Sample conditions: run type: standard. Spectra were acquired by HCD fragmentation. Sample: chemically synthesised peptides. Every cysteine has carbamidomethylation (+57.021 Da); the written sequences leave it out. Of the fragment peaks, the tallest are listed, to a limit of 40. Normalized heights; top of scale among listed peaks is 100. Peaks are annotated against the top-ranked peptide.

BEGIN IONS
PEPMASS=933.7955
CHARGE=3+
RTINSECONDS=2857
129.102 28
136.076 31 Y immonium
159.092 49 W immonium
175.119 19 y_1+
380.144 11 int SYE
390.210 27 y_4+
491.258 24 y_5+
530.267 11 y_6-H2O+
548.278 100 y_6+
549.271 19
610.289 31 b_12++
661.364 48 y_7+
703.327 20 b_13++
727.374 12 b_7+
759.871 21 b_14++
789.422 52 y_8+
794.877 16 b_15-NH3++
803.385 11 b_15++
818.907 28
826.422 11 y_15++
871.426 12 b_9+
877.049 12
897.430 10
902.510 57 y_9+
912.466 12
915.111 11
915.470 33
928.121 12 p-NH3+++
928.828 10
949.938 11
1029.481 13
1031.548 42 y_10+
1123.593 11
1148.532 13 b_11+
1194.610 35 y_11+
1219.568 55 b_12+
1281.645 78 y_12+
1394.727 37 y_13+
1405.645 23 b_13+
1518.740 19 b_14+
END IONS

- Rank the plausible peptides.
  VRAVDADSGYNAWLSYELQLGTGSAR, probability 0.99

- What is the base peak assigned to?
  The peak at m/z 548.278 comes from y_6+, that is, the last 6 residues (GTGSAR), charge 1+.